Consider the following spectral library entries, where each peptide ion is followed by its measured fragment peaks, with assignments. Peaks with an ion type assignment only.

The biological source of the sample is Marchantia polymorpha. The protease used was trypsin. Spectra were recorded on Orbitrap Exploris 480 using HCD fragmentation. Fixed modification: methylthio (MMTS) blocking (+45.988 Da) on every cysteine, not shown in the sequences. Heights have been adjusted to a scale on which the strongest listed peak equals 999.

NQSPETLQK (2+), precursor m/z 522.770
129.102: 227 y1-H2O
130.086: 153 y1-NH3
147.113: 233 y1
185.092: 40 int SP
199.107: 71 int PE-CO
215.114: 40 a2
225.098: 39 b2-H2O
226.082: 669 b2-NH3
227.102: 146 int PE
242.149: 66 int LQ
243.108: 646 b2
257.160: 131 y2-H2O
258.145: 225 y2-NH3
275.171: 184 y2
310.139: 96 int PET-H2O
312.130: 48 b3-H2O
313.114: 89 b3-NH3
328.149: 166 int PET
330.140: 137 b3
349.198: 39 y6-H2O^2+
358.202: 188 y6^2+
388.255: 226 y3
415.181: 104 int SPET
441.232: 71 int PETL
456.741: 72 y8-H2O^2+
489.302: 284 y4
569.290: 103 int PETLQ
600.335: 39 y5-H2O
618.345: 121 y5
697.389: 49 y6-H2O
698.374: 47 y6-NH3
715.397: 999 y6
784.415: 73 y7-H2O
802.429: 748 y7
913.455: 45 y8-NH3
Conf.: confident, 99%

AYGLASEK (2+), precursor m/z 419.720
129.102: 270 y1-H2O
130.086: 130 y1-NH3
136.075: 402 imm(Y)
143.117: 21 int GL-CO
147.113: 131 y1
171.112: 26 int GL
207.112: 204 a2
242.150: 25 int GLA
258.145: 26 y2-H2O
276.156: 29 y2
363.186: 79 y3
410.715: 475 precursor-H2O^2+
411.207: 999 precursor-NH3^2+
434.223: 49 y4
547.309: 34 y5
563.285: 54 b6
604.328: 180 y6
692.328: 86 b7
Conf.: probable, 90%

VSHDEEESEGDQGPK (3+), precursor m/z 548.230
129.102: 53 y1-H2O
147.113: 48 y1
155.081: 39 int GP
159.112: 34 a2
189.087: 155 int ES-CO
199.071: 154 int ES-H2O
217.082: 128 int ES
225.098: 140 int SH
226.155: 85 y2-H2O
244.165: 256 y2
253.092: 110 int HD
301.114: 50 int GDQ
301.186: 349 y3
306.156: 62 b3-H2O
324.166: 106 b3
340.124: 117 int SHD
349.142: 58 b6^2+
374.118: 28 int DEE
382.134: 52 int HDE
404.659: 37 b7-H2O^2+
411.235: 76 y4-H2O
412.217: 200 y4-NH3
429.244: 250 y4
439.193: 174 b4
469.169: 106 int SHDE
511.177: 74 int HDEE
540.239: 39 a5
544.270: 102 y5
550.226: 35 b5-H2O
568.236: 243 b5
584.271: 29 y6-NH3
601.293: 999 y6
669.285: 45 a6
679.266: 74 b6-H2O
697.277: 369 b6
712.324: 210 y7-H2O
730.334: 351 y7
799.354: 55 y8-H2O
808.309: 51 b7-H2O
817.367: 358 y8
826.320: 178 b7
895.341: 144 b8-H2O
913.353: 42 b8
Conf.: confident, 99%

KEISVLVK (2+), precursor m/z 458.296
129.102: 999 y1-H2O
130.086: 388 y1-NH3
147.112: 593 y1
240.134: 159 b2-H2O
241.118: 110 b2-NH3
246.181: 232 y2
258.145: 65 b2
282.180: 103 int ISV-H2O
300.191: 127 int ISV
353.217: 53 b3-H2O
359.264: 124 y3
371.228: 104 b3
399.261: 72 int SVLV
413.276: 71 int ISVL
429.234: 111 int EISV
449.783: 100 precursor-NH3^2+
545.366: 141 y5
557.328: 127 b5
652.399: 60 b6-H2O
653.388: 54 b6-NH3
658.448: 310 y6
670.413: 159 b6
769.481: 73 b7
787.492: 377 y7
Conf.: confident, 99%

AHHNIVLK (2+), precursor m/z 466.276
129.102: 756 y1-H2O
130.086: 511 y1-NH3
147.113: 760 y1
181.108: 335 a2
209.103: 999 b2
252.109: 318 int HN
260.197: 301 y2
275.125: 108 int HH
287.148: 194 b5^2+
327.202: 126 int NIV
346.163: 116 b3
362.229: 131 y6^2+
365.193: 385 int HNI
430.758: 351 y7^2+
460.204: 301 b4
464.260: 401 int HNIV
573.287: 571 b5
672.357: 343 b6
723.448: 540 y6
Conf.: confident, 99%